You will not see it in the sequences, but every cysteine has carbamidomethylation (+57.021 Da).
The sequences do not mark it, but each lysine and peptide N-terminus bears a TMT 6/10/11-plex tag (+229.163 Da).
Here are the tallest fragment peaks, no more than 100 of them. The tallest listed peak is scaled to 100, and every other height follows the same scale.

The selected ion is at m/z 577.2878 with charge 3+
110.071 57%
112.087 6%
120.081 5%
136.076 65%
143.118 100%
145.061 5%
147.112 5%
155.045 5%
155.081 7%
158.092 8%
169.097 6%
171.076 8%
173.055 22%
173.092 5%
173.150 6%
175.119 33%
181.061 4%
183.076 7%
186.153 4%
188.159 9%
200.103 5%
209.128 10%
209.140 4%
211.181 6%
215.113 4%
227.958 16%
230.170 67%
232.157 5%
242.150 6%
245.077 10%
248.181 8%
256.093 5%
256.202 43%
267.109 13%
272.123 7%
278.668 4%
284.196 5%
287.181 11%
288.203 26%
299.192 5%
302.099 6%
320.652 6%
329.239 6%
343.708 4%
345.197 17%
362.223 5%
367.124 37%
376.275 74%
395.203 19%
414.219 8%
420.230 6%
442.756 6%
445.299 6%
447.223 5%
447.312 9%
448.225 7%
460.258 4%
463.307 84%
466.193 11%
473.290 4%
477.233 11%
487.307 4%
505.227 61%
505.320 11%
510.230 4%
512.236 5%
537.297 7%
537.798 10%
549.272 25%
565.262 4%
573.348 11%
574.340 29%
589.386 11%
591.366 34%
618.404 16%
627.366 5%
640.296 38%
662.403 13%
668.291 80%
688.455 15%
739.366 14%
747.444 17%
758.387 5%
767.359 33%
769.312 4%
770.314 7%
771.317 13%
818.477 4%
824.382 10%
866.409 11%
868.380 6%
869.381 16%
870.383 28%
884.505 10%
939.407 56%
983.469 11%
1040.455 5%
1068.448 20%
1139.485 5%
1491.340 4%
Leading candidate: DCYVGDEAQSK
Match confidence: confident, 99%
Monoisotopic mass: 1728.8394 Da
Precursor mass error: +1.2 ppm
Matched intensity: 49%
Source protein: Actin, larval muscle (Act79B, P02574)
Organism: Drosophila melanogaster
Residues the ladder does not order: none
Interpreted peaks: [(136.076, "immonium Y"), (145.061, "int GD-CO"), (173.055, "int GD"), (200.103, "int AQ"), (230.170, "cleaved tag"), (232.157, "y2++"), (245.077, "int DE"), (272.123, "int VGD"), (287.181, "y3-H2O++"), (302.099, "int GDE"), (345.197, "b1"), (376.275, "y1"), (445.299, "y2-H2O"), (463.307, "y2"), (477.233, "a2"), (505.227, "b2"), (574.340, "y3-NH3"), (591.366, "y3"), (640.296, "a3"), (662.403, "y4"), (668.291, "b3"), (739.366, "a4"), (767.359, "b4"), (824.382, "b5"), (939.407, "b6"), (1040.455, "a7"), (1068.448, "b7"), (1139.485, "b8")]

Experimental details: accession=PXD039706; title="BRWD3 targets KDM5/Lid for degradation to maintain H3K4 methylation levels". The sample comes from Drosophila melanogaster. Experimental condition: material: embryos; time: 18-24 h after egg laying; extract: anti-HA immunoprecipitation; mixed conditions: BRWD3-HA IP and Oregon-R control IP, 3 replicates each. The digesting enzyme was trypsin. Precursors were fragmented using HCD; instrument: Orbitrap Fusion.